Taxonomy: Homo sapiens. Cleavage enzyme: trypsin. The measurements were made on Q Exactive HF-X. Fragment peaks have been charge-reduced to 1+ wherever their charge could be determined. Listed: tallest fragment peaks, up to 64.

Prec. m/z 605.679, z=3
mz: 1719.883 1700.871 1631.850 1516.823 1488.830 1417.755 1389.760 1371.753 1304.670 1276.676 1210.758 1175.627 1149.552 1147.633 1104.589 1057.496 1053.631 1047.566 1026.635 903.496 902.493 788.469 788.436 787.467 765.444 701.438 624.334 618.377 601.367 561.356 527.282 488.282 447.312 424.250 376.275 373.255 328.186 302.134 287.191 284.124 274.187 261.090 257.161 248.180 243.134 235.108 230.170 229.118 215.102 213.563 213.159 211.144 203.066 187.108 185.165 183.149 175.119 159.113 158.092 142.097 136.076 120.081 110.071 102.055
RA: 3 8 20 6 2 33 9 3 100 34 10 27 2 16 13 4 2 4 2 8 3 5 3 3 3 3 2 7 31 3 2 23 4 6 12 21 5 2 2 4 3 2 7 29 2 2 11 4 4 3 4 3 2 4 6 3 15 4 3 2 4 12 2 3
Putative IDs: {"IVEANPLLEAFGNAK[+229.1629]": "90%"}
Mods: a TMT 6/10/11-plex tag on K15; Backbone bonds with an ion: 8 of 14; Organism: Homo sapiens; Observed mass: 1814.015 Da
Peaks accounted for:
m/z 102.055: imm. E
m/z 120.081: imm. F
m/z 185.165: a2
m/z 213.159: b2
m/z 230.170: tag ion
m/z 376.275: y1
m/z 447.312: y2
m/z 527.282: b5
m/z 561.356: y3
m/z 618.377: y4
m/z 624.334: b6
m/z 765.444: y5